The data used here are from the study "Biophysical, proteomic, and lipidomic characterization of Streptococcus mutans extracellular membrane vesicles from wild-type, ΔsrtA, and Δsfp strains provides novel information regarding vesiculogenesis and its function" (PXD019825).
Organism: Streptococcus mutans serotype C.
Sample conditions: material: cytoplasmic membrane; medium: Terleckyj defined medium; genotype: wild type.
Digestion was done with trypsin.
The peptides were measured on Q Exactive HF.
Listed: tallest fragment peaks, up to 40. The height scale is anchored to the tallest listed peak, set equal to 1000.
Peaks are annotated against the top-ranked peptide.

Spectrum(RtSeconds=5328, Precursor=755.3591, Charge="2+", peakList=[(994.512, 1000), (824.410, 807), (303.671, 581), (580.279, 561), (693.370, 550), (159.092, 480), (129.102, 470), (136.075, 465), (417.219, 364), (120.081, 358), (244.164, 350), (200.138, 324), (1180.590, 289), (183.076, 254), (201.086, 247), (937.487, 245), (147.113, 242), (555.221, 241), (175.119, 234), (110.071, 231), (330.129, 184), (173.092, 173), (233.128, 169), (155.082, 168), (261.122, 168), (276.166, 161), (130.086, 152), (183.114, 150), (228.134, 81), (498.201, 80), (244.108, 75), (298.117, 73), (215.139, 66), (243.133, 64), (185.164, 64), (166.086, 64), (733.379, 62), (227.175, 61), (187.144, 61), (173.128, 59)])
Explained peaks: y1 (175.119), y4 (417.219), y5 (580.279), y6 (693.370), y7 (824.410), y8 (937.487), y9 (994.512), y10 (1180.590), b2 (201.086), b3 (330.129), b2-H2O (183.076), b4-H2O (498.201), b5-H2O (555.221), a2 (173.092), internal WG (244.108), imm. Y (136.075), imm. W (159.092)
Possible sequences:
1. EAEWGLMLYGNAR: firm, 99%
Formula: C67H100N18O20S | Precursor mass error: -3.0 ppm | Intensity explained: 60% | Bond coverage: 9 of 12 | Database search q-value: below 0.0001 | From protein: Oxalate decarboxylase family bicupin (IGS65_008370, A0AAX1K1N7) | Location: 100-112 | Protein's organism: Streptococcus mutans | Observed mass: 1508.704 Da